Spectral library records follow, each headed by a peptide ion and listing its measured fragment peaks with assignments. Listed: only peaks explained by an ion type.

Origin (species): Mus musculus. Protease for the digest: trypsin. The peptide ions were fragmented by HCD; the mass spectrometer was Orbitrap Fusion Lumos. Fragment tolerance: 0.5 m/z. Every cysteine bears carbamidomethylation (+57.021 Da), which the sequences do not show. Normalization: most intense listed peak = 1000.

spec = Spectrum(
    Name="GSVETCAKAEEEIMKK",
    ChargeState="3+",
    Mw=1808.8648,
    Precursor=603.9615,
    x=np.array([145.03, 147.09, 226.13, 275.14, 519.44, 585.22, 598.18, 669.27, 719.49, 775.03, 784.08, 833.61]),
    RelativeIntensity=np.array([102, 132, 168, 110, 100, 115, 152, 117, 759, 373, 1000, 363]),
    annotation=["b2", "y1", "b3-H2O", "y2", "y4", "y15^3", "parent-H2O^3", "y11^2", "y12^2", "y13-H2O^2", "y13^2", "y14^2"]
)
How sure: confident, 99%

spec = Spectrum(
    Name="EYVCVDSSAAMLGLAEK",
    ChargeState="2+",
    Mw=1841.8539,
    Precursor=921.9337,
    x=np.array([129.12, 147.12, 258.11, 265.12, 275.05, 276.11, 293.11, 347.15, 374.14, 392.16, 443.18, 517.24, 518.21, 552.13, 630.31, 631.24, 761.33, 762.38, 832.44, 833.38, 903.39, 990.44, 1192.46]),
    RelativeIntensity=np.array([164, 288, 199, 806, 168, 199, 1000, 432, 256, 303, 389, 771, 231, 167, 518, 187, 356, 187, 369, 162, 270, 238, 147]),
    annotation=["y1-H2O", "y1", "y2-H2O", "a2", "b2-H2O", "y2", "b2", "y3", "b3-H2O", "b3", "y4-NH3 or y9-H2O^2", "y5", "y5 iso1", "b4", "y6", "y6 iso1", "y7", "y7 iso1", "y8", "y8 iso1", "y9", "y10", "y12"]
)
How sure: confident, 99%